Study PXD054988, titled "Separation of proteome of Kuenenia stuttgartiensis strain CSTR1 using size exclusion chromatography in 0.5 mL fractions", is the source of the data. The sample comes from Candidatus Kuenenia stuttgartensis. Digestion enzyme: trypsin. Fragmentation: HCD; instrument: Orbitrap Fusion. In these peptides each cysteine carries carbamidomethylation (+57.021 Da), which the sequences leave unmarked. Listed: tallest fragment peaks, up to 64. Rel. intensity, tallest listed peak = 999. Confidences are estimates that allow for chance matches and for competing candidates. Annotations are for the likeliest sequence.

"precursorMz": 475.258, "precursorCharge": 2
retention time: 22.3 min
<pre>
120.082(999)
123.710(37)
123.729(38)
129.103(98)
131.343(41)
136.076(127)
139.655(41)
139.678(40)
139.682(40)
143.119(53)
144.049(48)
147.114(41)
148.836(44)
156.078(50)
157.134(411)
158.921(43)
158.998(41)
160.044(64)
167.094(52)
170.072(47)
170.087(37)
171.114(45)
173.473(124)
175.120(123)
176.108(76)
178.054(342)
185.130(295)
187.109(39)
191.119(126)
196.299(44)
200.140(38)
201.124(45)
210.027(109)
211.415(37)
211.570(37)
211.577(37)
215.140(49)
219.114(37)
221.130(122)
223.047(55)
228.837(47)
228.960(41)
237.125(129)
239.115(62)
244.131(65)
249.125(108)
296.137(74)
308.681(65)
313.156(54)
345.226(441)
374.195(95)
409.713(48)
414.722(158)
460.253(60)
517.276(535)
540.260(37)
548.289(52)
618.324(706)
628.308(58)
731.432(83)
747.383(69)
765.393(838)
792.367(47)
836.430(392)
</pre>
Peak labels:
* 120.082 = immonium F
* 765.393 = y7
* 618.324 = y6
* 517.276 = y5
* 345.226 = y3
* 157.134 = a2
* 836.430 = y8
* 185.130 = b2
* 191.119 = internal AF-CO
* 175.120 = y1
* 221.130 = internal FT-CO
* 249.125 = internal FT
* 374.195 = y7-H2O^2+
* 747.383 = y7-H2O
* 460.253 = y4
* 143.119 = internal LG-CO
* 409.713 = y8-H2O^2+
* 171.114 = internal LG
* 219.114 = internal AF
ID: LAFTGDLGR
Estimated confidence: near certain
Competing matches: none
Modifications: none | Chemical formula: C42H68N12O13 | Calculated monoisotopic mass: 948.5029 Da | Intensity explained: 65% | Bond coverage: 7 of 8 | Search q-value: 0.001 | Source protein: Metallo-beta-lactamase family protein, RNA-specific (KsCSTR_48160, Q1PVS7) | Protein positions: 185-193 | Taxon: Kuenenia stuttgartiensis | Measured neutral mass: 948.501 Da